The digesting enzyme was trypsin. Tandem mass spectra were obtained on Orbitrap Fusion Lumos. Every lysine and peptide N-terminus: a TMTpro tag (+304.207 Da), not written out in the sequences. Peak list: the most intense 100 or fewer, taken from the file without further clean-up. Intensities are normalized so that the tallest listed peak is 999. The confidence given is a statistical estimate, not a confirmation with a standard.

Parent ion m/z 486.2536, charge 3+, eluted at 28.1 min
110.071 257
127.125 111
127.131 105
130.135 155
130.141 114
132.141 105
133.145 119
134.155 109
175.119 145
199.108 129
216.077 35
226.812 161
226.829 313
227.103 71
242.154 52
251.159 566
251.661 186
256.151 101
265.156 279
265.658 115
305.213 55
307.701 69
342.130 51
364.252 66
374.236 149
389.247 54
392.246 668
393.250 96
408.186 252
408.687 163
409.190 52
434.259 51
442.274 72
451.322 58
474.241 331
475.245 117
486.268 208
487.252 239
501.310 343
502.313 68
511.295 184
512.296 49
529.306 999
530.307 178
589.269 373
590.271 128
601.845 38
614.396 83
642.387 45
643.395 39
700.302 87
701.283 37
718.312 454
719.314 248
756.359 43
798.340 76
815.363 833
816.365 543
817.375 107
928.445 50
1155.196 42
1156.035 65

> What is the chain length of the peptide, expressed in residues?
Its length is 10 residues.

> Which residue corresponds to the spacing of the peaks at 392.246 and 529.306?
Taking the difference yields 137.060, in agreement with histidine (H), residue mass 137.059.

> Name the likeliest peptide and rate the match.
* SHLPEDNNAR, 99%

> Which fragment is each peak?
mz,ion
110.071,imm H
127.125,reporter ion
127.131,reporter ion
130.135,reporter ion
130.141,reporter ion
132.141,reporter ion
133.145,reporter ion
134.155,reporter ion
175.119,y1
199.108,PE-CO internal
227.103,PE internal
256.151,b2-H2O++
265.156,b2++
265.658,b2++ isotope
305.213,tag ion
342.130,PED internal
364.252,a1
392.246,b1
393.250,b1 isotope
408.186,y7++
408.687,y7++ isotope
409.190,y7++ 2nd isotope
474.241,y4
475.245,y4 isotope
501.310,a2
502.313,a2 isotope
511.295,b2-H2O
512.296,b2-H2O isotope
529.306,b2
530.307,b2 isotope
589.269,y5
590.271,y5 isotope
614.396,a3
642.387,b3
643.395,b3 isotope
700.302,y6-H2O
701.283,y6-NH3
718.312,y6
719.314,y6 isotope
798.340,y7-NH3
815.363,y7
816.365,y7 isotope
817.375,y7 2nd isotope
928.445,y8

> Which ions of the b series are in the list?
b1, b2 and b3.

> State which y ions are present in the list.
y1, y4, y5, y6, y7 and y8.

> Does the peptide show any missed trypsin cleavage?
No missed cleavages.